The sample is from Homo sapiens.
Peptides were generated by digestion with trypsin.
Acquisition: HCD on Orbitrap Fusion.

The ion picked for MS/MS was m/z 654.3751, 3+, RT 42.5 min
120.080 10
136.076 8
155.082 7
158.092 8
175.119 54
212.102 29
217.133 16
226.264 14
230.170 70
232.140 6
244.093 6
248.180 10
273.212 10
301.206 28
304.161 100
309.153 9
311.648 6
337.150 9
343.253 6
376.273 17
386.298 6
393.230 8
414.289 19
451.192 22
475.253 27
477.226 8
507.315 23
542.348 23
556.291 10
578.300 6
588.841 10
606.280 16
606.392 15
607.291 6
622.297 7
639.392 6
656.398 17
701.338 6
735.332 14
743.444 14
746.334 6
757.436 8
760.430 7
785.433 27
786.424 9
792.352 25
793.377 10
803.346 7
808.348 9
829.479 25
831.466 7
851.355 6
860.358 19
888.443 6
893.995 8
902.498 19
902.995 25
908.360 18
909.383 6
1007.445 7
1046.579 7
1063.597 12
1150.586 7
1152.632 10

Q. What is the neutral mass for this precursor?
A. Using (m/z − 1.00728) × 3, the mass is 1960.103 Da.

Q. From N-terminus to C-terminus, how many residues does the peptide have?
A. A total of 13 residues.

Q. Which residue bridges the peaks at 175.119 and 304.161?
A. Gap: 129.042 | Match: glutamate (E) | Residue mass: 129.043

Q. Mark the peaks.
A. 175.12 y1 +R, 304.16 y2 +E, 1063.60 y7, 588.84 y8++ +I, 301.21 b1 +(+229.16)-A, 414.29 b2 +I, 542.35 b3 +Q, 785.43 b5 +NE, 829.48 b11++, 894.00 b12++ +E, 158.09 y1-NH3, 273.21 a1, 386.30 a2, 757.44 a5, 230.17 whole tag

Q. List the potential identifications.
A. (+229.16)-AIQNEISSLK(+229.16)DER
Est. probability: 99%